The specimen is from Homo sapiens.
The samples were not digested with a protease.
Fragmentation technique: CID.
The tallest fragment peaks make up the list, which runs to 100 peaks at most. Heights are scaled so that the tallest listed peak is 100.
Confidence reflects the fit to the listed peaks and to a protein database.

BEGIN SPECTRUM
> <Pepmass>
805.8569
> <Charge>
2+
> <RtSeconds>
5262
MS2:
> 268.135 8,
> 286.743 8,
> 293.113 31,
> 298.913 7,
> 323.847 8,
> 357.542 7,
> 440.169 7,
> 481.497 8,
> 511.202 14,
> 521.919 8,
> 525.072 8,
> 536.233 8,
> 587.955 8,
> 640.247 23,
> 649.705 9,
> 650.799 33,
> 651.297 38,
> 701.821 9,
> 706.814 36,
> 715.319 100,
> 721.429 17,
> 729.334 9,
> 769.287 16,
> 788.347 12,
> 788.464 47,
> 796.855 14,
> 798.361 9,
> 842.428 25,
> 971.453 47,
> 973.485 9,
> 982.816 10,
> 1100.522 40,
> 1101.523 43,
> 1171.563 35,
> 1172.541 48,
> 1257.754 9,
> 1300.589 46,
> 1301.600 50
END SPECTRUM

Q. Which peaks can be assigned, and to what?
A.
- 440.169: y3 +EEY
- 511.202: y4 +A
- 640.247: y5 +E
- 769.287: y6 +E
- 729.334: b6
- 842.428: b7 +L
- 971.453: b8 +E
- 1100.522: b9 +E
- 1171.563: b10 +A
- 1300.589: b11 +E
- 650.799: b11(2+)
- 715.319: b12(2+) +E
- 293.113: y2-H2O
- 706.814: b12-NH3(2+)
- 796.855: precursor-H2O(2+)
- 651.297: b11(2+)+i
- 1101.523: b9+i
- 1301.600: b11+i

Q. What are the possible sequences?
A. LENEKDLEEAEEY
ID confidence: very strong
Runners-up: none in contention

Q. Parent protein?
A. Tubulin-specific chaperone A (TBCA, O75347), residues 82 to 94.